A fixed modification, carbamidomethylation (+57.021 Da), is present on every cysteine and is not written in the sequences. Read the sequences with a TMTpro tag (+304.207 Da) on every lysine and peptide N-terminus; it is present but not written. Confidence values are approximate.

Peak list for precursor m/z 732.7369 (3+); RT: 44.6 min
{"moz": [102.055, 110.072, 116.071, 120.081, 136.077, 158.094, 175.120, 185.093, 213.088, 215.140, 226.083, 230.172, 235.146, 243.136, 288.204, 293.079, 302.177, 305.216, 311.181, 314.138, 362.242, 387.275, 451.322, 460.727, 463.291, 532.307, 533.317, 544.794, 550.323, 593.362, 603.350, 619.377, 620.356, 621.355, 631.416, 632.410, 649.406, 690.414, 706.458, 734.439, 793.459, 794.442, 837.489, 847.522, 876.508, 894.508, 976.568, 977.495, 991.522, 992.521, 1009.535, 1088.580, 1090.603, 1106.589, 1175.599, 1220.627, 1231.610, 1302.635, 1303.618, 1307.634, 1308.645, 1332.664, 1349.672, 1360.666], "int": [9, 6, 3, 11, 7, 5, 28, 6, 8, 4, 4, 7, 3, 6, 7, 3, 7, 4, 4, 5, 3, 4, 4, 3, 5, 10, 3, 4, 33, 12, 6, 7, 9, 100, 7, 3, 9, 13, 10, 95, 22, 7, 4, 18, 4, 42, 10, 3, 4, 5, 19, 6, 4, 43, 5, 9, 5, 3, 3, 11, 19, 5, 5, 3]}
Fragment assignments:
175.120,y1
288.204,y2
387.275,y3
649.406,y5
793.459,y7
894.508,y8
1009.535,y9
1106.589,y10
1220.627,y11
1349.672,y12
550.323,b3
621.355,b4
734.439,b5
847.522,b6
976.568,b7
1090.603,b8
158.094,y1-17
991.522,y9-18
1088.580,y10-18
544.794,y10-18^2
532.307,b3-18
603.350,b4-18
593.362,a4
185.093,internal PD-28
213.088,internal PD
215.140,internal LE-28
243.136,internal LE
314.138,internal PDT
102.055,imm(E)
136.077,imm(Y)
305.216,intact tag
Best hit: GTSALLENPDTGSVYVLR
Probability correct: 99%
Modifications: only the fixed ones
Molecular formula: C90[13C]7H159N23[15N]2O32
Calculated monoisotopic mass: 2195.1759 Da
Matched intensity: 74%
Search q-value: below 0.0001
Protein's organism: Mus musculus
Precursor neutral mass: 2195.189 Da
Order not fixed by the main ion series: G1-S3, G12-S13, V14-Y15

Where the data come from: Organism of origin: Mus musculus. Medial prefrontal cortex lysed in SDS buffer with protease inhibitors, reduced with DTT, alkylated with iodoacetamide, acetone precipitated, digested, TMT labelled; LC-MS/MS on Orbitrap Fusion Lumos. Sample details: material: medial prefrontal cortex. Protein cleavage by trypsin. Measured on Orbitrap Fusion Lumos.